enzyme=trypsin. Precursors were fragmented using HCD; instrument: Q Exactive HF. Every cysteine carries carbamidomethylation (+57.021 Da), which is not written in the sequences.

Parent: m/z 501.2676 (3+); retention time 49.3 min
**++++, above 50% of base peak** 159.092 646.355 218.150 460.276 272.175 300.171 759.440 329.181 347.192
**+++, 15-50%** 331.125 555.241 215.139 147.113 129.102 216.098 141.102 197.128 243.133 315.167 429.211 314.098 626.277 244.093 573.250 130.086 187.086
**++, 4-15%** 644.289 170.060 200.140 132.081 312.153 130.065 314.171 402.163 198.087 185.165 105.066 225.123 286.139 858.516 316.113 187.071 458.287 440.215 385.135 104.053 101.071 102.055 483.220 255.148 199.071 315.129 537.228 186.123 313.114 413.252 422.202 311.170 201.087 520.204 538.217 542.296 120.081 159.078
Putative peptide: ELSQDAVLWIEAK
Probability correct: 0.99
Molecular formula: C68H108N16O22
Monoisotopic mass: 1500.7824 Da
Matched intensity: 82%
Bonds covered: 9 of 12
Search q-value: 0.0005
Observed mass: 1500.781 Da
Order taken from the database: E1-L2, S3-D5
What each peak is:
| m/z | ion |
|---|---|
| 159.092 | imm(W) |
| 646.355 | y5 |
| 218.150 | y2 |
| 460.276 | y4 |
| 272.175 | LW-CO internal |
| 300.171 | LW internal |
| 759.440 | y6 |
| 329.181 | y3-H2O |
| 347.192 | y3 |
| 331.125 | SQD internal |
| 555.241 | b5-H2O |
| 215.139 | a2 |
| 147.113 | y1 |
| 129.102 | y1-H2O |
| 216.098 | SQ internal |
| 243.133 | b2 |
| 315.167 | y5-NH3(2+) |
| 429.211 | WIE internal |
| 626.277 | b6-H2O |
| 244.093 | QD internal |
| 573.250 | b5 |
| 130.086 | y1-NH3 |
| 644.289 | b6 |
| 200.140 | y2-H2O |
| 312.153 | b3-H2O |
| 314.171 | IEA internal |
| 402.163 | SQDA internal |
| 198.087 | SQ-H2O internal |
| 225.123 | b2-H2O |
| 286.139 | DAV internal |
| 858.516 | y7 |
| 187.071 | DA internal |
| 440.215 | b4-H2O |
| 101.071 | imm(Q) |
| 102.055 | a1 |
| 315.129 | QDA internal |
| 313.114 | SQD-H2O internal |
| 413.252 | LWI internal |
| 201.087 | EA internal |
| 542.296 | LWIE internal |
| 159.078 | DA-CO internal |